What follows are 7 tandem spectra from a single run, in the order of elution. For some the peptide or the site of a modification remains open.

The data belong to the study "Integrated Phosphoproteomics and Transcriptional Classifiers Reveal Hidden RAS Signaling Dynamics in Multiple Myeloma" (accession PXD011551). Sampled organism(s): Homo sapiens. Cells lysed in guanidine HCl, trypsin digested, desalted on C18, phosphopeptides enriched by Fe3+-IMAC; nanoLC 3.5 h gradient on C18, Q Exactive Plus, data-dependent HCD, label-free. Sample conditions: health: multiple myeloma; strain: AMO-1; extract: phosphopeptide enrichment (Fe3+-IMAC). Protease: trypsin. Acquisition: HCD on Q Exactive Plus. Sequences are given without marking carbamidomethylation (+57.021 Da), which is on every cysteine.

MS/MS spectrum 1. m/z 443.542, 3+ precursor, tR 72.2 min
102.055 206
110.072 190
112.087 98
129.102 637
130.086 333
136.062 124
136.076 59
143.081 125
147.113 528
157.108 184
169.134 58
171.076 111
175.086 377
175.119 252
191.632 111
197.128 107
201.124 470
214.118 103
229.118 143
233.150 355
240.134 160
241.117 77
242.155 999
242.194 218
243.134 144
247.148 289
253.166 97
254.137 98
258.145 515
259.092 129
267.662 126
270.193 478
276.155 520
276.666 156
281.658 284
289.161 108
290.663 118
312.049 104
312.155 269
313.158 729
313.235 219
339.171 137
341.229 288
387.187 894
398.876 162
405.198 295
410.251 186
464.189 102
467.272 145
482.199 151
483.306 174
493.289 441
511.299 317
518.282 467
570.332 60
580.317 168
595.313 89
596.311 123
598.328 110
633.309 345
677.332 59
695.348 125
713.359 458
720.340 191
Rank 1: RLAS[+79.9663]TSDIEEK
Conf.: 85%
Lower-ranked matches: RLAST[+79.9663]SDIEEK, probability 10%
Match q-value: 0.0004
Interpreted peaks (best match):
imm(E): 102.06
imm(R-NH3): 112.09
y1-H2O: 129.10
y1-NH3: 130.09
y1: 147.11
DI-CO internal: 201.12
DI internal: 229.12
a2: 242.19
IE internal: 243.13
b2-NH3: 253.17
y2-H2O: 258.15
EE internal: 259.09
b2: 270.19
y2: 276.16
a3: 313.24
b3: 341.23
y3-H2O: 387.19
y3: 405.20
b4-H3PO4: 410.25
b5-H3PO4: 511.30
y4: 518.28
b6-H3PO4: 598.33
y5: 633.31
b7-H3PO4: 713.36
y6: 720.34

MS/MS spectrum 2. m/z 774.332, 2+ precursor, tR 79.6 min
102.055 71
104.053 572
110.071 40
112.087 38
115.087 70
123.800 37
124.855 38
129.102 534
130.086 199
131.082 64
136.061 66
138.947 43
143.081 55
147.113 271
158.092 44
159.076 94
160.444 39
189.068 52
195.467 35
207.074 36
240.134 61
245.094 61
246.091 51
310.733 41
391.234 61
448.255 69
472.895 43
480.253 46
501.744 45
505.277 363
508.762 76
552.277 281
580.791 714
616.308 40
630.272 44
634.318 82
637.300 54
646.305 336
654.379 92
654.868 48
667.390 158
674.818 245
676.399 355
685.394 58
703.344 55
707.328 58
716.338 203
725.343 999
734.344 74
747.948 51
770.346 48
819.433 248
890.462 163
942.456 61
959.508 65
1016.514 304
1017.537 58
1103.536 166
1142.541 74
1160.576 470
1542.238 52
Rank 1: TGMGSGS[+79.9663]AGKEGGPFK
Conf.: 98%
Interpreted peaks:
imm(E): 102.06
imm(M): 104.05
y1-H2O: 129.10
y1-NH3: 130.09
a2: 131.08
y1: 147.11
b2: 159.08
GM internal: 189.07
GMG internal: 246.09
y3: 391.23
y4: 448.26
y10-H3PO4(2+): 480.25
y5: 505.28
y11-H3PO4(2+): 508.76
y12-H3PO4(2+): 552.28
y13-H3PO4(2+): 580.79
y6-H2O: 616.31
y6: 634.32
y14-H3PO4(2+): 646.31
y15-H3PO4(2+): 674.82
prec-H3PO4(2+): 725.34
y8: 819.43
y11-H3PO4: 1016.51
y12-H3PO4: 1103.54
y13-H3PO4: 1160.58

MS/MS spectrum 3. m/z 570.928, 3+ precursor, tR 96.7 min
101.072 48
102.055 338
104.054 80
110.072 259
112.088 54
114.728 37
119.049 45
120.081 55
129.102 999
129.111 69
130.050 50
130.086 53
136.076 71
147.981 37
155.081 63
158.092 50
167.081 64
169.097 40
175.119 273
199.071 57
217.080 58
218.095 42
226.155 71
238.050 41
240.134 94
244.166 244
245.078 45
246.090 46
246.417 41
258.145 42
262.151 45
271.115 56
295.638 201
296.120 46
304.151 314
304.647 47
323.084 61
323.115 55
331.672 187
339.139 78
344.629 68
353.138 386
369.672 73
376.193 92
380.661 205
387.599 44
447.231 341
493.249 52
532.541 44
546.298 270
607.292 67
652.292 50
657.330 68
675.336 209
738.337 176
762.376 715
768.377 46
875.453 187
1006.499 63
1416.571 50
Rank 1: KTGS[+79.9663]HNMLSEVANSR
Conf.: 60%
Lower-ranked matches: KT[+79.9663]GSHNMLSEVANSR, probability 40%
Interpreted peaks (best match):
imm(E): 102.06
imm(M): 104.05
imm(H): 110.07
imm(R-NH3): 112.09
y1-NH3: 158.09
y1: 175.12
SE-H2O internal: 199.07
SE internal: 217.08
NM-CO internal: 218.10
NM internal: 246.09
y2: 262.15
b5(2+): 296.12
b6-H3PO4(2+): 304.15
b6-NH3(2+): 344.63
b6(2+): 353.14
b7-H3PO4(2+): 369.67
y3: 376.19
y4: 447.23
b5-H3PO4: 493.25
y5: 546.30
b6-H3PO4: 607.29
y6-H2O: 657.33
y6: 675.34
b7-H3PO4: 738.34
y7: 762.38
y8: 875.45
y9: 1006.50

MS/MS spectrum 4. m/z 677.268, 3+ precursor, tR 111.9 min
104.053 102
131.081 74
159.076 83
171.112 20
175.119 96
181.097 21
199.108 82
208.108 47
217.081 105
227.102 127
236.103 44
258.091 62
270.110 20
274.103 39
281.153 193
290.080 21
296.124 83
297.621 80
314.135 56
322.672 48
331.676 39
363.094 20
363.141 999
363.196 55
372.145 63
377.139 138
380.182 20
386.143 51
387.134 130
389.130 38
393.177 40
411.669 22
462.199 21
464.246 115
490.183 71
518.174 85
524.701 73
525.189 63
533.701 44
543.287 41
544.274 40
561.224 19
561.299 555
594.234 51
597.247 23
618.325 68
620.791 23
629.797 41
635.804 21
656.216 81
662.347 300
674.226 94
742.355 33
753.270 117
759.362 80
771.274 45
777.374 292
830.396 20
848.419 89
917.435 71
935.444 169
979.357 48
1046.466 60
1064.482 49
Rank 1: MPCESS[+79.9663]PPESADTPTSTR
Conf.: 85%
Lower-ranked matches: MPCES[+79.9663]SPPESADTPTSTR, probability 10%
Interpreted peaks (best match):
imm(M): 104.05
SA-CO internal: 131.08
SA internal: 159.08
TP-CO internal: 171.11
y1: 175.12
TP-H2O internal: 181.10
TP internal: 199.11
ES internal: 217.08
PE internal: 227.10
PC internal: 258.09
SAD internal: 274.10
y5(2+): 281.15
CE internal: 290.08
PES-H2O internal: 296.12
PES internal: 314.14
y6-H2O(2+): 322.67
y6(2+): 331.68
y3: 363.20
y7-H2O(2+): 380.18
PCE internal: 387.13
b3: 389.13
y4: 464.25
b4: 518.17
y5-H2O: 543.29
y5-NH3: 544.27
y5: 561.30
PPESAD internal: 597.25
y12-H2O(2+): 620.79
y12(2+): 629.80
y6: 662.35
b6-H3PO4: 674.23
y7-H2O: 759.36
b7-H3PO4: 771.27
y7: 777.37
y8-H2O: 830.40
y8: 848.42
y9-H2O: 917.44
y9: 935.44
y10-H2O: 1046.47
y10: 1064.48

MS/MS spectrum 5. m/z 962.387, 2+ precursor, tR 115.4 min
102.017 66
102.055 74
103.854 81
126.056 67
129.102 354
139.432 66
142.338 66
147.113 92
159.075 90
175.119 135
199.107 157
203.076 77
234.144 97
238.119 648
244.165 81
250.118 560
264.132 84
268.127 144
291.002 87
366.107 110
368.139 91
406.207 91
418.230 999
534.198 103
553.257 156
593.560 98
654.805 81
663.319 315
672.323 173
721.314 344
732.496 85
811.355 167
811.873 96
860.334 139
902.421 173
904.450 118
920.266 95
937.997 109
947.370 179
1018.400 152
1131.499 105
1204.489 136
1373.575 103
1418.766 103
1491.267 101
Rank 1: DAPTS[+79.9663]PASVASSSST[+79.9663]PSSK
Conf.: 45%
Lower-ranked matches: DAPTS[+79.9663]PASVASSSS[+79.9663]TPSSK, probability 20%; DAPTS[+79.9663]PASVASSS[+79.9663]STPSSK, probability 15%; DAPTS[+79.9663]PASVASS[+79.9663]SSTPSSK, probability 5%
Interpreted peaks (best match):
y1-H2O: 129.10
y1: 147.11
a2: 159.08
y2: 234.14
PTS[+79.9663] internal: 366.11
y4: 418.23
PTS[+79.9663]PA internal: 534.20
y15-H3PO4(2+): 721.31
y8: 860.33
y9: 947.37
y10: 1018.40
y12: 1204.49

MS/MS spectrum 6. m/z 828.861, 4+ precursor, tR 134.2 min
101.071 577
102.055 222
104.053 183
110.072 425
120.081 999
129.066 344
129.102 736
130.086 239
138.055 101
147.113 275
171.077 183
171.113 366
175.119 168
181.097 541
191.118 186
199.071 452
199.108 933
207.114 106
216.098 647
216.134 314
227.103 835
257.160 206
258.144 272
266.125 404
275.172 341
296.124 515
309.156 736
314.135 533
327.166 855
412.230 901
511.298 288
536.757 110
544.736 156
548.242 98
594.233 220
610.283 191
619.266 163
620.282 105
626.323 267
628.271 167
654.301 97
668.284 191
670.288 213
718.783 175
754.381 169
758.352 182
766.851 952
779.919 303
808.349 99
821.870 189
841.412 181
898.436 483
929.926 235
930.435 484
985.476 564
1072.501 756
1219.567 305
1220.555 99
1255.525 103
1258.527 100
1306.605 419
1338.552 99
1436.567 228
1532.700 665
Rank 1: TNSDS[+79.9663]ALHQSTMTPTQPESFSSGSQDVHQK
Conf.: 35%
Lower-ranked matches: TNSDSALHQS[+79.9663]TMTPTQPESFSSGSQDVHQK, probability 25%; TNS[+79.9663]DSALHQSTMTPTQPESFSSGSQDVHQK, probability 20%; TNSDSALHQST[+79.9663]MTPTQPESFSSGSQDVHQK, probability 10%
Interpreted peaks (best match):
imm(Q): 101.07
imm(E): 102.06
imm(M): 104.05
imm(H): 110.07
imm(F): 120.08
y1-H2O: 129.10
y1-NH3: 130.09
y1: 147.11
TP-CO internal: 171.11
TP-H2O internal: 181.10
b2-NH3: 199.07
TP internal: 199.11
b2: 216.10
PE internal: 227.10
y2-H2O: 257.16
y2-NH3: 258.14
HQ internal: 266.13
y2: 275.17
PES-H2O internal: 296.12
PTQ-H2O internal: 309.16
PES internal: 314.14
PTQ internal: 327.17
y3: 412.23
y4: 511.30
y10(2+): 536.76
y11(2+): 610.28
y17(3+): 620.28
y5: 626.32
b12-H3PO4(2+): 628.27
b13-H2O(2+): 718.78
y6: 754.38
y14-NH3(2+): 758.35
y14(2+): 766.85
b8-H3PO4: 808.35
y15-H2O(2+): 821.87
y7: 841.41
y8: 898.44
y17(2+): 929.93
y17(2+) iso1: 930.44
y9: 985.48
y10: 1072.50
y11: 1219.57
b12-H3PO4: 1255.53
y12: 1306.61
b13-H2O: 1436.57
y14: 1532.70

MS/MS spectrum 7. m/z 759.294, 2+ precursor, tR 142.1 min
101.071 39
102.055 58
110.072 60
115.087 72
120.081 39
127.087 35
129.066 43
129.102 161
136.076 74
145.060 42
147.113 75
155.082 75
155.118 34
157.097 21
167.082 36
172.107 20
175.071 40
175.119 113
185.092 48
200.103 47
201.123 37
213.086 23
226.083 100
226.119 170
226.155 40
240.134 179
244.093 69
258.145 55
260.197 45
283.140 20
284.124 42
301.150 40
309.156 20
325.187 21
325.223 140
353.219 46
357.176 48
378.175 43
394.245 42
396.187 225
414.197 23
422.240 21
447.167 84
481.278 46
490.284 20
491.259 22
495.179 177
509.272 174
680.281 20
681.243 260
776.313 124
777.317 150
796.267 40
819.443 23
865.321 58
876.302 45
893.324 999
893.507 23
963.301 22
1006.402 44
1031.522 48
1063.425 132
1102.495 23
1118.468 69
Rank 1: SSS[+79.9663]LGIPDADCCR
Conf.: 90%
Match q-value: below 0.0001
Interpreted peaks:
b2: 175.07
y1: 175.12
PD-CO internal: 185.09
PD internal: 213.09
b3-H3PO4: 244.09
PDA internal: 284.12
b4-H3PO4: 357.18
b5-H3PO4: 414.20
y7(2+): 447.17
y3: 495.18
y5: 681.24
y6: 796.27
y7-NH3: 876.30
y7: 893.32
y8: 1006.40
y9: 1063.43